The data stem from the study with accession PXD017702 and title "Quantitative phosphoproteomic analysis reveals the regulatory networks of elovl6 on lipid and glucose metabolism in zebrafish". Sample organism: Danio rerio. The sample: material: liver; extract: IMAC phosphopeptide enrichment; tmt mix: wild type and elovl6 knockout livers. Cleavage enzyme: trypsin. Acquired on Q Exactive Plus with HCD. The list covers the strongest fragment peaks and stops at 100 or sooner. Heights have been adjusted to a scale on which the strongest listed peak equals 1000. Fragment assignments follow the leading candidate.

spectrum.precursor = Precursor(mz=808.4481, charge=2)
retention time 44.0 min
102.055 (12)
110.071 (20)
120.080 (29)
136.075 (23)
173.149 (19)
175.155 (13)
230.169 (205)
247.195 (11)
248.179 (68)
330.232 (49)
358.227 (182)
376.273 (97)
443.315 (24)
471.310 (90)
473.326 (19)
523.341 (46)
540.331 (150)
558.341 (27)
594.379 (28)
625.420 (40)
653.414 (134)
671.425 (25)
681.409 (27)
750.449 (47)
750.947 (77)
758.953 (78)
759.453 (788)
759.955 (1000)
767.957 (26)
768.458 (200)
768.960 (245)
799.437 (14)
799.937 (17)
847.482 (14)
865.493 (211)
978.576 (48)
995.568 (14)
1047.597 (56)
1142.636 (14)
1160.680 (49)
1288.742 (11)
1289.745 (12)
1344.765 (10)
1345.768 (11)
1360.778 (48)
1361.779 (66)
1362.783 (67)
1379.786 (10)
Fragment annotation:
376.273  y1 +K(tmt)
523.341  y2 +F
594.379  y3 +A
681.409  y4 +S
865.493  y6 +PS
978.576  y7 +L
358.227  b1 +(tmt)-Q
471.310  b2 +L
847.482  y6-H2O
1047.597  y8-H3PO4
1160.680  y9-H3PO4
540.331  b3-H3PO4
653.414  b4-H3PO4
995.568  b8-H3PO4
1142.636  b9-H3PO4
330.232  a1
443.315  a2
759.453  parent-H3PO4 2+
799.437  parent-H2O 2+
120.080  Imm-F
230.169  whole tag
759.955  parent-H3PO4 2+ iso1
799.937  parent-H2O 2+ iso1
Candidate: (tmt)-QLS(ph)LPSSAFK(tmt)
Conf.: almost certain, 98%
Modified residues: a TMT 6/10/11-plex tag on the N-terminus, phosphorylation on S3 and a TMT 6/10/11-plex tag on K10
Error: +1.8 ppm
Matched intensity: 73%
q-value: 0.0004
Source protein: Myotubularin-related protein 12 (mtmr12, A2BGG1)
Location: 550-559
Organism: Danio rerio
Order taken from the database: P5-S6